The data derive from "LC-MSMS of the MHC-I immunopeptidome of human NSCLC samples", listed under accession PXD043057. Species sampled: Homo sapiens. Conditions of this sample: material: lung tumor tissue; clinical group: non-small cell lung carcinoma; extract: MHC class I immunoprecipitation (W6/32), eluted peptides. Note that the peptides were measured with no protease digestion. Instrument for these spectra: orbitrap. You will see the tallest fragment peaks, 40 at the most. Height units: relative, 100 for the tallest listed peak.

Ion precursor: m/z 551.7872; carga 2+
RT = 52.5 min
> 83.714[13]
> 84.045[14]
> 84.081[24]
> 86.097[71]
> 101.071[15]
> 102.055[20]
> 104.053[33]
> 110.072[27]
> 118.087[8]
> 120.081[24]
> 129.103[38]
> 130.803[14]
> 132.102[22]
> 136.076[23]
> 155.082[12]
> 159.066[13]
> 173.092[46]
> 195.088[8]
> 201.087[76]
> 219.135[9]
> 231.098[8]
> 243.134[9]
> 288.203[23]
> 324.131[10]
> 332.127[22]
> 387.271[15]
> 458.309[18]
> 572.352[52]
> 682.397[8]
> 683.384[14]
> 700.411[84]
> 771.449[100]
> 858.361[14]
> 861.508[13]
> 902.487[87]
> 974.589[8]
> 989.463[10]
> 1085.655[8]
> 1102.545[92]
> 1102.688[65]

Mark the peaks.
132.10 y1 +L, 288.20 y2 +R, 387.27 y3 +V, 458.31 y4 +A, 572.35 y5 +N, 700.41 y6 +Q, 771.45 y7 +A, 902.49 y8 +M, 201.09 b2 +AE, 332.13 b3 +M, 683.38 y6-NH3, 173.09 a2, 84.05 imm E-H2O, 86.10 imm L/I, 101.07 imm Q, 102.06 imm E, 104.05 imm M

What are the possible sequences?
AEMAQNAVRL (prob. 0.99)

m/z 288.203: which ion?
The m/z 288.203 peak is y2, meaning the last 2 residues (RL), charge 1+.